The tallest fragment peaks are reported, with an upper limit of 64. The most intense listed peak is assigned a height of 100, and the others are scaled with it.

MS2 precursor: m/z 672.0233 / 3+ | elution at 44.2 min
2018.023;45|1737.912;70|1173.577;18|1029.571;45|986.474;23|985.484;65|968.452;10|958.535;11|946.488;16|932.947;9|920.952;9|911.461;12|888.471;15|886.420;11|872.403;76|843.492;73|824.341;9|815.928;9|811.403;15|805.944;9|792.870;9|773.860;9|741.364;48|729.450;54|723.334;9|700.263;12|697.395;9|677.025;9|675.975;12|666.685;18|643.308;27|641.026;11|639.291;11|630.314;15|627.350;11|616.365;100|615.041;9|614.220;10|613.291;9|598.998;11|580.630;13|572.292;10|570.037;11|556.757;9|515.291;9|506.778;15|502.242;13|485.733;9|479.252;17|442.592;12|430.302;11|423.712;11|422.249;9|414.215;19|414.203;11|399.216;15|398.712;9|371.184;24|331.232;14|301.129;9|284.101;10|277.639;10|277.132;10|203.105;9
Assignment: QRGQVGDMIWNIGEVIAK [0.90]
Mods: none
Elemental formula: C88H144N26O26S
Theoretical neutral mass: 2013.0466 Da
Share of listed intensity explained: 49%
Bond coverage: 8 of 17
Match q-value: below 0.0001
Source protein: Fumarylpyruvate hydrolase (CCNA_03682, A0A0H3CE09)
Location: 164-181
Ion assignments:
y6+	616.365
b8+	872.403
y8+	843.492
b9+	985.484
y7+	729.450
b7+	741.364
y9+	1029.571
b11++	643.308
b7++	371.184
internal-IWN	414.215
y9-NH3++	506.778
y3+	331.232
y4+	430.302
b9-NH3+	968.452
internal-WN	301.129
y8++	422.249
y9++	515.291

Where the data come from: This sample is of Caulobacter vibrioides NA1000 origin. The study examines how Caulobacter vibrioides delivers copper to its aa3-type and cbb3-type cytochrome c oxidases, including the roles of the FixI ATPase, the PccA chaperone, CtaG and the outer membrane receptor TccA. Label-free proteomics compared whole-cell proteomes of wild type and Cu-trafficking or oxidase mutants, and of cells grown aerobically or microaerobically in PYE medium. Recorded for this sample: strain: NA1000; material: whole cells. Proteins were cut into peptides with trypsin. The peptides were measured on timsTOF Pro.